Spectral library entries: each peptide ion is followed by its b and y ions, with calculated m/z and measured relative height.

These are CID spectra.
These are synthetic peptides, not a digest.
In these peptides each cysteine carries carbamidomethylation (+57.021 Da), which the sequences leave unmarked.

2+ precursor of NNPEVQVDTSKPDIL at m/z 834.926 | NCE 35
245.186 | 5 y_2
326.146 | 91 b_3
360.213 | 1 y_3
387.224 | 1 y_7²⁺
455.188 | 52 b_4
457.266 | 269 y_4
494.271 | 1 y_9²⁺
554.257 | 122 b_5
558.301 | 1 y_10²⁺
585.361 | 152 y_5
607.835 | 3 y_11²⁺
655.323 | 45 b_12²⁺
672.356 | 83 y_12²⁺
672.393 | 83 y_6
682.315 | 77 b_6
712.836 | 56 b_13²⁺
720.883 | 999 y_13²⁺
769.378 | 136 b_14²⁺
773.440 | 125 y_7
777.904 | 51 y_14²⁺
781.384 | 193 b_7
888.467 | 246 y_8
896.411 | 70 b_8
987.536 | 169 y_9
997.458 | 59 b_9
1084.491 | 128 b_10
1115.594 | 216 y_10
1212.585 | 322 b_11
1214.663 | 103 y_11
1309.638 | 15 b_12
1343.705 | 17 y_12
1424.665 | 20 b_13
1440.758 | 147 y_13
1537.749 | 2 b_14
1554.801 | 1 y_14

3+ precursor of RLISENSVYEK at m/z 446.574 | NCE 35
147.113 | 84 y_1
192.142 | 7 b_3²⁺
220.113 | 9 y_3²⁺
269.647 | 179 y_4²⁺
270.192 | 179 b_2
276.155 | 43 y_2
300.179 | 112 b_5²⁺
313.163 | 104 y_5²⁺
357.201 | 168 b_6²⁺
370.185 | 183 y_6²⁺
383.277 | 384 b_3
400.717 | 489 b_7²⁺
434.706 | 999 y_7²⁺
439.219 | 497 y_3
450.251 | 8 b_8²⁺
470.309 | 109 b_4
478.222 | 32 y_8²⁺
531.783 | 119 b_9²⁺
538.287 | 320 y_4
591.306 | 80 y_10²⁺
596.304 | 273 b_10²⁺
599.351 | 256 b_5
625.319 | 221 y_5
713.394 | 96 b_6
739.362 | 157 y_6
800.426 | 57 b_7
868.405 | 16 y_7
899.495 | 7 b_8

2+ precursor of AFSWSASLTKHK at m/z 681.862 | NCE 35
219.113 | 90 b_2
284.172 | 294 y_2
306.145 | 147 b_3
357.219 | 31 y_6²⁺
392.737 | 19 y_7²⁺
412.267 | 132 y_3
436.253 | 41 y_8²⁺
492.224 | 59 b_4
513.314 | 296 y_4
529.293 | 178 y_9²⁺
540.280 | 53 b_10²⁺
572.809 | 999 y_10²⁺
579.256 | 93 b_5
608.809 | 290 b_11²⁺
626.398 | 237 y_5
646.343 | 261 y_11²⁺
650.293 | 537 b_6
713.430 | 357 y_6
737.325 | 21 b_7
784.468 | 439 y_7
850.409 | 132 b_8
871.500 | 882 y_8
951.457 | 129 b_9
1057.579 | 214 y_9
1079.552 | 109 b_10
1144.611 | 246 y_10
1216.611 | 134 b_11

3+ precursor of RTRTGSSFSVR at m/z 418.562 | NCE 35
175.119 | 577 y_1
181.113 | 11 y_3²⁺
207.632 | 168 b_3²⁺
254.648 | 33 y_4²⁺
258.156 | 99 b_2
274.187 | 97 y_2
298.164 | 44 y_5²⁺
330.183 | 84 b_6²⁺
361.219 | 597 y_3
370.190 | 28 y_7²⁺
373.699 | 122 b_7²⁺
414.257 | 32 b_3
420.714 | 4 y_8²⁺
447.233 | 93 b_8²⁺
490.749 | 707 b_9²⁺
498.765 | 140 y_9²⁺
508.288 | 373 y_4
515.305 | 4 b_4
540.283 | 999 b_10²⁺
549.289 | 572 y_10²⁺
572.326 | 21 b_5
595.320 | 199 y_5
659.358 | 3 b_6
682.352 | 58 y_6
739.373 | 62 y_7
746.390 | 3 b_7
840.421 | 56 y_8
893.459 | 6 b_8
980.491 | 15 b_9